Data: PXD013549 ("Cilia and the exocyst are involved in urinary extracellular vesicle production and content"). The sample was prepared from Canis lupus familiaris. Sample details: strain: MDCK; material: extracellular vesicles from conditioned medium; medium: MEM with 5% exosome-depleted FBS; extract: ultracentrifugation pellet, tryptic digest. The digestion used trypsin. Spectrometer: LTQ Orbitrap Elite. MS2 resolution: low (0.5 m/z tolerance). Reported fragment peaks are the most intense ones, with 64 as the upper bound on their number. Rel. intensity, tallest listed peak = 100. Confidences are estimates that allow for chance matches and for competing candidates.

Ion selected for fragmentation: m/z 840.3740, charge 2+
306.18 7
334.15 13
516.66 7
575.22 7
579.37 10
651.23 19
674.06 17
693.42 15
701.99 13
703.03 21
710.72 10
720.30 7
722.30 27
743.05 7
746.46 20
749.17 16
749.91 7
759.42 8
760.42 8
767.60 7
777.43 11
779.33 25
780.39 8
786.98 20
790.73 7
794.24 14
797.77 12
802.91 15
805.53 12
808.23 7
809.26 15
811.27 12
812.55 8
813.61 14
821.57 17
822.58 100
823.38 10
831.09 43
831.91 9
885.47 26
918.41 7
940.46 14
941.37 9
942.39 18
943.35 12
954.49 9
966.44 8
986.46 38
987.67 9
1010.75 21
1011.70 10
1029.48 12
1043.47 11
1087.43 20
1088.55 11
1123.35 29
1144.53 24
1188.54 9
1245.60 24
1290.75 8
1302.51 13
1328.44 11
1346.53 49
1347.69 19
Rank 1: (+57.02)-LYTGTTTYAC(+57.02)C(+57.02)SPK - possible, 45%; else another sequence or form - possible, 55%
Precursor neutral mass: 1678.733 Da
Ion assignments:
- 1346.53: y12+
- 831.09: precursor-H2O++
- 986.46: y8+
- 722.30: y6+
- 885.47: y7+
- 1245.60: y11+
- 1087.43: y9+
- 1347.69: y12+ M+1
- 651.23: y5+
- 674.06: y12++
- 940.46: b8-H2O+
- 334.15: b2+
- 1029.48: b9+
- 1088.55: y9+ M+1
- 777.43: b7-H2O+
- 941.37: b8-H2O+ M+1
- 1188.54: y10+
- 575.22: b5-H2O+
- 306.18: a2+